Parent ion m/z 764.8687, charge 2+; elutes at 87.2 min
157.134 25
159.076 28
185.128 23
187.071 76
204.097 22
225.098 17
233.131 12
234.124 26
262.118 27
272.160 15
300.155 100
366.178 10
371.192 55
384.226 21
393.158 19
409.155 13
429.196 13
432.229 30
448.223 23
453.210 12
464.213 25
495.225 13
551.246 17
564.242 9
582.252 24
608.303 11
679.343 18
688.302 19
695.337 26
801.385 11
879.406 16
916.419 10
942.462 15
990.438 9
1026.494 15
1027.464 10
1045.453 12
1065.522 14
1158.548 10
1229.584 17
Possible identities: {"DAIALEDIHSPYAN": "99%"}
PTMs: none
Formula: C67H101N17O24
Calculated mass: 1527.7205 Da
Bonds covered: 10 of 13
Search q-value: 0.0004
From protein: Lipoprotein (metQ, Q1LDX5)
Taxon: Cupriavidus metallidurans
Neutral mass: 1527.723 Da
Specificity: one end was not made by the enzyme
Order not shown by the fragments: D1-A2, P11-Y12, A13-N14
Annotation: 204.10 [y2]; 464.21 [y4]; 551.25 [y5]; 688.30 [y6]; 801.39 [y7]; 916.42 [y8]; 1045.45 [y9]; 1158.55 [y10]; 1229.58 [y11]; 187.07 [b2]; 300.16 [b3]; 371.19 [b4]; 1065.52 [b10]; 1027.46 [y9-H2O]; 159.08 [a2]; 272.16 [a3]; 157.13 [int(AI-CO)]; 185.13 [int(AI)]; 225.10 [int(HS)]; 366.18 [int(DIH)]; 429.20 [int(ALED)]; 453.21 [int(DIHS)]

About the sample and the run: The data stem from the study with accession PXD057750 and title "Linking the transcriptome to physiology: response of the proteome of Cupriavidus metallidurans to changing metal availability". The origin of the sample is Cupriavidus metallidurans CH34. Conditions of this sample: medium: Tris-buffered mineral salt medium with sodium gluconate. Proteins were cut into peptides with trypsin. Acquisition: HCD on Orbitrap Exploris 480.